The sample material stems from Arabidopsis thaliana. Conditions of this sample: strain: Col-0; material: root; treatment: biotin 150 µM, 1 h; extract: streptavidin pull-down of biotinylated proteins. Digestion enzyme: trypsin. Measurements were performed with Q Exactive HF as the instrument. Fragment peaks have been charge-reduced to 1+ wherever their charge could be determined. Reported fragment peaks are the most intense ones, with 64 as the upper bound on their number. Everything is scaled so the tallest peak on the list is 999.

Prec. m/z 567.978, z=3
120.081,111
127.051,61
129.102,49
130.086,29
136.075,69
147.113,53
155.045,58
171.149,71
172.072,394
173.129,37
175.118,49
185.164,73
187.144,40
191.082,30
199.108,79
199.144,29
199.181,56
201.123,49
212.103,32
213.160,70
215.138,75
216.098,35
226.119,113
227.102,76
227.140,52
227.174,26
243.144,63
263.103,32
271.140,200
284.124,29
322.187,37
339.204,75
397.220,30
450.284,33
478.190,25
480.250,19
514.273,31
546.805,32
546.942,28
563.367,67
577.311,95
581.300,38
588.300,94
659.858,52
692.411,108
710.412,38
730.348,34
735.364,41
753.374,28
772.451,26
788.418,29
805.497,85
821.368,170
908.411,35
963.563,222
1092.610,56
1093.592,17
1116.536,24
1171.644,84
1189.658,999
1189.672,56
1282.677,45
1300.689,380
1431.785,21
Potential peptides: {"GNVLEPEGTIEIKFR": "firm, 99%"}
Modifications: none; Elemental formula: C76H124N20O24; Monoisotopic mass: 1700.9097 Da; Explained intensity: 66%; Cleavages seen: 12 of 14; Measured neutral mass: 1700.912 Da; Order not fixed by the main ion series: G1-N2, G8-T9
Labelled peaks:
y10: 1189.66
b2: 172.07
y11-H2O: 1300.69
y8: 963.56
b3: 271.14
immonium F: 120.08
y5: 692.41
y6: 805.50
y10-H2O: 1171.64
int. EP-CO: 199.11
int. EP: 227.10
int. TI: 215.14
int. VL-CO: 185.16
int. VL: 213.16
y4: 563.37
a3: 243.14
b2-NH3: 155.05
y9: 1092.61
y11^2: 659.86
y1: 175.12
int. TI-CO: 187.14
y2: 322.19
y3: 450.28
y9^2: 546.81
int. PEG: 284.12
y12: 1431.79